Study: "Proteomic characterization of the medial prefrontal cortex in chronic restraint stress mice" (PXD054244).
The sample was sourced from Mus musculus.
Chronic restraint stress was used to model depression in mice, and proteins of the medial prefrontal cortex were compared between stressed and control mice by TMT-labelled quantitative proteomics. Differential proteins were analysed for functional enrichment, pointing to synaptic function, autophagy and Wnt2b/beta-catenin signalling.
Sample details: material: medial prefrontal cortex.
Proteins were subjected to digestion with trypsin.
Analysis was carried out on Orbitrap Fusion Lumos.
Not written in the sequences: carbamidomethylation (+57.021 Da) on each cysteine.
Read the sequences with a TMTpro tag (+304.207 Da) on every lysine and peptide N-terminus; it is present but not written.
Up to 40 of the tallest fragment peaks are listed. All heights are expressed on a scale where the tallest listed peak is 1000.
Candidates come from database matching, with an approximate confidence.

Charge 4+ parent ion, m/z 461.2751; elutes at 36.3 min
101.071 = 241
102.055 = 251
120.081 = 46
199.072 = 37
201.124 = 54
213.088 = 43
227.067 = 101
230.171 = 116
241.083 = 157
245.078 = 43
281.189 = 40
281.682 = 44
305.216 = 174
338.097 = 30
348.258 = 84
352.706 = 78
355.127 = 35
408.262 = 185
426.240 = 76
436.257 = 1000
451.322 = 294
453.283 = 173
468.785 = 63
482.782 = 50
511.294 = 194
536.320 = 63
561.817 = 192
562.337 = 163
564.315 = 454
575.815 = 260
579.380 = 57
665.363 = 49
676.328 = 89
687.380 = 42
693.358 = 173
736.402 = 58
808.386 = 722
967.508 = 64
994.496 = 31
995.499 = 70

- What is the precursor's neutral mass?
  1841.071 Da; that is (m/z − 1.00728) times 4.

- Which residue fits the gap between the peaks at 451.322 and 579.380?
  The observed gap, 128.058, agrees with the residue mass of glutamine (Q), 128.059.

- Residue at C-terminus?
  Lysine (K).

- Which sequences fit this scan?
  RNEFLGELQK
Confidence: 99%

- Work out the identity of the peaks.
  101.071 (imm. Q), 102.055 (imm. E), 120.081 (imm. F), 281.682 (y2-NH3^2), 305.216 (intact tag), 352.706 (b3^2), 426.240 (b4^2), 451.322 (y1), 482.782 (b5^2), 511.294 (b6^2), 575.815 (b7^2), 579.380 (y2), 687.380 (b3-NH3)

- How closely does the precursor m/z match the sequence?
  Since the calculated m/z is 461.2737, the error works out to +3.1 ppm.

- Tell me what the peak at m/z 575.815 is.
  m/z 575.815 is labelled b7^2, which refers to the first 7 residues (RNEFLGE), charge 2+.

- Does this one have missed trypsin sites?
  Missed cleavage count: 1; located after R1.

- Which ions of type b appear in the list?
  b3, b4, b5, b6 and b7.